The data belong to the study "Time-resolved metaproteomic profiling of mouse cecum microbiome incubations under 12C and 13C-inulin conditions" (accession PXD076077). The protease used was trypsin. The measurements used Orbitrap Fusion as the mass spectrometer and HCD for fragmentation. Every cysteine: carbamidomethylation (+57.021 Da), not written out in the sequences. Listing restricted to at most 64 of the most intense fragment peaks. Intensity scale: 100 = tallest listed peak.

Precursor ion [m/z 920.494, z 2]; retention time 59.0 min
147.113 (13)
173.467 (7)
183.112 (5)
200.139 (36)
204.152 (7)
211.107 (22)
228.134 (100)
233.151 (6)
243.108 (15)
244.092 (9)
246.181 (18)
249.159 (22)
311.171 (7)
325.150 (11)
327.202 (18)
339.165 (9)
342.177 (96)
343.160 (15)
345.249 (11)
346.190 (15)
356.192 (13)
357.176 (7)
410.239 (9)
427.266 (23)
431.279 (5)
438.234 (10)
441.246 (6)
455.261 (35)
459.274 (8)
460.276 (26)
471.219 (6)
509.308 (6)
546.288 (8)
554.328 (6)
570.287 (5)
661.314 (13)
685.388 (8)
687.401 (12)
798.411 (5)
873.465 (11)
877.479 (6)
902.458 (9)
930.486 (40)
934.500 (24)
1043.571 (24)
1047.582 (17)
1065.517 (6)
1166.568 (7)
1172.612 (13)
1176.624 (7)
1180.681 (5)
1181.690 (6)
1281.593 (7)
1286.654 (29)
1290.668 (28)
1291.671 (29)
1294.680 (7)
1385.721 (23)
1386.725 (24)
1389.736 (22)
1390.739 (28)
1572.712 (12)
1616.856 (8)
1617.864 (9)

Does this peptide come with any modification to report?
No, none.

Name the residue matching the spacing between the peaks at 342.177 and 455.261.
The observed gap, 113.084, agrees with the residue mass of leucine or isoleucine (L/I), 113.084.

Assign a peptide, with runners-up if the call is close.
VQNIVNELGGENIDVVK, confident

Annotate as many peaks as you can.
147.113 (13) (y1)
173.467 (7) (unassigned)
183.112 (5) (unassigned)
200.139 (36) (a2)
204.152 (7) (unassigned)
211.107 (22) (b2-NH3)
228.134 (100) (b2)
233.151 (6) (unassigned)
243.108 (15) (int. QN)
244.092 (9) (int. NE)
246.181 (18) (y2)
249.159 (22) (unassigned)
311.171 (7) (unassigned)
325.150 (11) (b3-NH3)
327.202 (18) (int. NIV)
339.165 (9) (int. NEL-H2O)
342.177 (96) (b3)
343.160 (15) (int. VNE)
345.249 (11) (y3)
346.190 (15) (unassigned)
356.192 (13) (int. QNI)
357.176 (7) (int. NEL)
410.239 (9) (unassigned)
427.266 (23) (a4)
431.279 (5) (unassigned)
438.234 (10) (b4-NH3)
441.246 (6) (int. NIVN)
455.261 (35) (b4)
459.274 (8) (unassigned)
460.276 (26) (y4)
471.219 (6) (unassigned)
509.308 (6) (unassigned)
546.288 (8) (unassigned)
554.328 (6) (b5)
570.287 (5) (unassigned)
661.314 (13) (unassigned)
685.388 (8) (unassigned)
687.401 (12) (y6)
798.411 (5) (y15-NH3++)
873.465 (11) (y8)
877.479 (6) (unassigned)
902.458 (9) (unassigned)
930.486 (40) (y9)
934.500 (24) (unassigned)
1043.571 (24) (y10)
1047.582 (17) (unassigned)
1065.517 (6) (unassigned)
1166.568 (7) (unassigned)
1172.612 (13) (y11)
1176.624 (7) (unassigned)
1180.681 (5) (unassigned)
1181.690 (6) (unassigned)
1281.593 (7) (unassigned)
1286.654 (29) (y12)
1290.668 (28) (unassigned)
1291.671 (29) (unassigned)
1294.680 (7) (unassigned)
1385.721 (23) (y13)
1386.725 (24) (y13 13C)
1389.736 (22) (unassigned)
1390.739 (28) (unassigned)
1572.712 (12) (unassigned)
1616.856 (8) (unassigned)
1617.864 (9) (unassigned)